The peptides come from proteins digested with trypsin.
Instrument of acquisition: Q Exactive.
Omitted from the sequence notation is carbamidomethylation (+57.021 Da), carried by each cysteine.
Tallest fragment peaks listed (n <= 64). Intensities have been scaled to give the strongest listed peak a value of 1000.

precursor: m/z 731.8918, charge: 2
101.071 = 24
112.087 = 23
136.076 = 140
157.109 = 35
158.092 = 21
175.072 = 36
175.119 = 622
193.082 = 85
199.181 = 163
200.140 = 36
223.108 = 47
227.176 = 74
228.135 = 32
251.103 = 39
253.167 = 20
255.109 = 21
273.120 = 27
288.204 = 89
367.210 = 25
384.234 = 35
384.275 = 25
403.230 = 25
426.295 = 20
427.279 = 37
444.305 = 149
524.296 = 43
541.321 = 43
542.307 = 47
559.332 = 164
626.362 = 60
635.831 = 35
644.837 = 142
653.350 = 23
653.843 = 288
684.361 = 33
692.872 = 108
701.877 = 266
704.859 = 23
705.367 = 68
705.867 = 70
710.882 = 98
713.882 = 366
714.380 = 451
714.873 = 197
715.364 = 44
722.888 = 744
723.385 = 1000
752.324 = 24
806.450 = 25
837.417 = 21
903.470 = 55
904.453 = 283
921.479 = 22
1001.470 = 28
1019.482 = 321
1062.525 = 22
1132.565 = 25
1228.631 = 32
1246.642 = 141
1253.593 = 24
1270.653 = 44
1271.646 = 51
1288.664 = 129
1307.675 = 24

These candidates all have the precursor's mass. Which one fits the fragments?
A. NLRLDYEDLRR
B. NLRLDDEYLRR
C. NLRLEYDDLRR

Answer: C

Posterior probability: 99%
Peak identities: 112.087 imm(R-NH3), 136.076 imm(Y), 157.109 y_1-H2O, 158.092 y_1-NH3, 175.119 y_1, 200.140 a_2, 228.135 b_2, 367.210 b_3-NH3, 384.234 b_3, 426.295 y_3-H2O, 427.279 y_3-NH3, 444.305 y_3, 541.321 y_4-H2O, 542.307 y_4-NH3, 559.332 y_4, 626.362 b_5, 635.831 b_10-H2O(2+), 644.837 b_10(2+), 722.888 precursor-H2O(2+), 723.385 precursor-NH3(2+), 837.417 y_6, 904.453 b_7, 1001.470 b_8-H2O, 1019.482 b_8, 1062.525 y_8-NH3, 1132.565 b_9, 1270.653 b_10-H2O, 1271.646 b_10-NH3, 1288.664 b_10